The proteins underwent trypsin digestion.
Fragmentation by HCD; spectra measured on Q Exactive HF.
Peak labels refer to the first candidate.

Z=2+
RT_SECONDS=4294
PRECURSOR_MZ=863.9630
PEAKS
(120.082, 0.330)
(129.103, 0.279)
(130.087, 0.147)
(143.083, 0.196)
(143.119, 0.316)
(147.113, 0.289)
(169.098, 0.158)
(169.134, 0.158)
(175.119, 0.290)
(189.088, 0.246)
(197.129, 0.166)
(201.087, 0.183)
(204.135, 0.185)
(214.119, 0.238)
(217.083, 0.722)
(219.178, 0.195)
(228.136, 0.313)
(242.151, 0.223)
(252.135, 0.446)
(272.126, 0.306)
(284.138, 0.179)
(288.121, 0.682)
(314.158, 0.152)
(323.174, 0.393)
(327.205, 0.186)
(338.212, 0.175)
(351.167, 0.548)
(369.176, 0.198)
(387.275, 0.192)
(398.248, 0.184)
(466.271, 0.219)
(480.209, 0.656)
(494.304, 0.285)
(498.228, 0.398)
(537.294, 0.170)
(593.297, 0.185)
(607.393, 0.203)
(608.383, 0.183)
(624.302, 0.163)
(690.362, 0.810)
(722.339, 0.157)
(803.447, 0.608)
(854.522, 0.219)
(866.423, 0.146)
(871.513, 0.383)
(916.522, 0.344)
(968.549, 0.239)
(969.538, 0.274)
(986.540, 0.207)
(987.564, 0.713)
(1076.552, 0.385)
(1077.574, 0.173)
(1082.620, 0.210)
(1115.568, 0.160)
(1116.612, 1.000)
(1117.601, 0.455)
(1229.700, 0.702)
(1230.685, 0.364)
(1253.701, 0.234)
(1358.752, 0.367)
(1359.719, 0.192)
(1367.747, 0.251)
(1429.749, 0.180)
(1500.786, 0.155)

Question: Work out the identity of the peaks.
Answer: y1 (175.119); y3 (387.275); y6 (690.362); y7 (803.447); y8 (916.522); y9 (987.564); y10 (1116.612); y11 (1229.700); y12 (1358.752); y13 (1429.749); y14 (1500.786); b4 (369.176); b5 (498.228); y9-H2O (969.538); b4-H2O (351.167); b5-H2O (480.209); b6-H2O (593.297); b7-H2O (722.339); b11-H2O (1076.552); internal-AA (143.083); internal-PA (169.098); internal-AE (201.087); internal-AAE (272.126)

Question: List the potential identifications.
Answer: EPAAEIEALLGMDLVR
Conf.: 0.99

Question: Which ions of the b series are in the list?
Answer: b4 and b5.